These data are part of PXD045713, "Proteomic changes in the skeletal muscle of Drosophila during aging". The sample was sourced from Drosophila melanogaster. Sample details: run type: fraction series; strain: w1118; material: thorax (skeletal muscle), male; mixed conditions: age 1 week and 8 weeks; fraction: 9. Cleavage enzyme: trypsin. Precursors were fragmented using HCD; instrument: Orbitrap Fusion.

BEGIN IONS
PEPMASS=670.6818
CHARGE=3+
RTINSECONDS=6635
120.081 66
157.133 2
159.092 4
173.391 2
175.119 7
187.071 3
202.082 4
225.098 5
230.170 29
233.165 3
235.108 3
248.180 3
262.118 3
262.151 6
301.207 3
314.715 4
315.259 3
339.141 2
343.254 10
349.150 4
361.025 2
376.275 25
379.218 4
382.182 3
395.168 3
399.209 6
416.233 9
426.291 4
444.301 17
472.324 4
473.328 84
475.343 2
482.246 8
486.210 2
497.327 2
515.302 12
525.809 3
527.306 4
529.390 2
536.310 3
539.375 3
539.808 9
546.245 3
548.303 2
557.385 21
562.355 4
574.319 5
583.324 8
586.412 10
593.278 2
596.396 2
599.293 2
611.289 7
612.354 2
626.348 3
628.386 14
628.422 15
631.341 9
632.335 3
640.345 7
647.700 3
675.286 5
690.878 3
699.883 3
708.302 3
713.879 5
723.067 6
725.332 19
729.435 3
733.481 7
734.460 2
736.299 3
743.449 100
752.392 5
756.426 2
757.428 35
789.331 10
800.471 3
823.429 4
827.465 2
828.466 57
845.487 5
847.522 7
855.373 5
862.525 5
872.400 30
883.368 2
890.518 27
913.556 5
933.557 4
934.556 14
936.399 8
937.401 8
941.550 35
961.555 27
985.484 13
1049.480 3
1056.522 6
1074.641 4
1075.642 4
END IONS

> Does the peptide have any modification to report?
Yes. To report: a TMT 6/10/11-plex tag on the N-terminus and oxidation on M12.

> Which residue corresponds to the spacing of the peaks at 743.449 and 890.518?
The difference is 147.069, which corresponds to phenylalanine (F), residue mass 147.068.

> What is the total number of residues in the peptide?
Peptide length = 15 residues.

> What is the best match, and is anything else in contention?
[+229.1629]-LTIADFALFNEM[+15.9949]HSR (prob. 0.99)

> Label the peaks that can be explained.
imm. F 120.081; y1 175.119; intact tag 230.170; y2 262.151; a1 315.259; b1 343.254; y3-NH3 382.182; y6²⁺ 395.168; y3 399.209; b2-H2O 426.291; b2 444.301; y4-CH4SO 482.246; a3 529.390; b3-H2O 539.375; y4 546.245; b3 557.385; y5-CH4SO 611.289; b4 628.422; y5 675.286; y6-CH4SO 725.332; b5 743.449; y6 789.331; a6 862.525; y7-CH4SO 872.400; b6 890.518; a7 933.557; y7 936.399; y7+i 937.401; b7 961.555; y8-CH4SO 985.484; y8 1049.480; y9-CH4SO 1056.522; b8 1074.641; b8+i 1075.642
Another precursor seems to contribute: [+229.1629]-ADVLEALHSNFLPK[+229.1629] (3+), giving y1 376.275; b2 416.233; y2 473.328; b3 515.302; y3 586.412; b4 628.386; y4 733.481; b5 757.428; b6 828.466; y5 847.522; y6 934.556; b7 941.550